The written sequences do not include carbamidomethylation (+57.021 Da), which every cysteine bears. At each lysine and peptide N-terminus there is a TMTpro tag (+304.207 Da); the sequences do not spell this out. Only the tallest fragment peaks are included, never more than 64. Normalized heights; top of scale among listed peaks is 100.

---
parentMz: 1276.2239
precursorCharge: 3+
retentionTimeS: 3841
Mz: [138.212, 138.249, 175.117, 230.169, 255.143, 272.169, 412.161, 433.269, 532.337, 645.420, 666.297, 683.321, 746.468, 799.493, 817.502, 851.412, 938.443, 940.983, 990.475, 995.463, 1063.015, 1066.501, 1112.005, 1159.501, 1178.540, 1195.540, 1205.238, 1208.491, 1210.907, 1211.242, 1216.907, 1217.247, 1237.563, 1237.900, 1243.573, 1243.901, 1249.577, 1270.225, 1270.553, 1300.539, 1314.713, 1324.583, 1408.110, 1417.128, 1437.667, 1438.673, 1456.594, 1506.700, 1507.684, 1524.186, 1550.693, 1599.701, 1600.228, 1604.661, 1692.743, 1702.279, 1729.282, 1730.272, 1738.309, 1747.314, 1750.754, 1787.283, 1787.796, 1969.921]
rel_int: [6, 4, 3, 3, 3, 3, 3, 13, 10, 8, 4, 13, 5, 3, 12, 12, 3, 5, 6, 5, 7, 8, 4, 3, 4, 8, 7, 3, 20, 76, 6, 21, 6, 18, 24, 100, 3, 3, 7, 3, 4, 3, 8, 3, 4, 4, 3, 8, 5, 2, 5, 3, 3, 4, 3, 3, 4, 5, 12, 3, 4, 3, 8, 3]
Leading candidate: QVLTAPGSAGQPRS[Phospho]EDEDS[Phospho]LEEAGSPAPGPCPR (fair, 80%) or QVLTAPGS[Phospho]AGQPRSEDEDS[Phospho]LEEAGSPAPGPCPR (speculative, 15%)
The fragments leave the site open.
From protein: Kelch domain-containing protein 4 (KLHDC4, Q8TBB5)
Taxon: Homo sapiens
Interpreted peaks (best match): 175.117 -> y1, 255.143 -> y2-NH3, 272.169 -> y2, 412.161 -> PGPC internal, 433.269 -> b1, 532.337 -> b2, 645.420 -> b3, 666.297 -> y6-NH3, 683.321 -> y6, 746.468 -> b4, 799.493 -> b5-H2O, 817.502 -> b5, 851.412 -> y8, 938.443 -> y9, 940.983 -> b16-H3PO4^2, 995.463 -> y10, 1063.015 -> b18-H3PO4^2, 1066.501 -> y11, 1112.005 -> b18^2, 1195.540 -> y12, 1243.573 -> parent-H3PO4^3, 1243.901 -> parent-H3PO4^3+i, 1270.225 -> parent-H2O^3, 1270.553 -> parent-NH3^3, 1300.539 -> y24-H3PO4^2, 1314.713 -> b11, 1324.583 -> y13, 1437.667 -> y14, 1438.673 -> y14+i, 1456.594 -> y28-H3PO4^2, 1506.700 -> y15-H3PO4, 1604.661 -> y15, 1750.754 -> y17-H3PO4

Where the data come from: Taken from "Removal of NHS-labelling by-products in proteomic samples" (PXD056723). The study covers Homo sapiens and Bos taurus. Conditions of this sample: strain: Expi293; material: cell line tryptic peptides; treatment: pooled quench conditions; extract: phosphopeptide enriched (Zr IMAC); pooled channels: Tris, hydroxylamine, methylamine quench. The digest was prepared with trypsin. MS instrument: Orbitrap Ascend | fragmentation: HCD.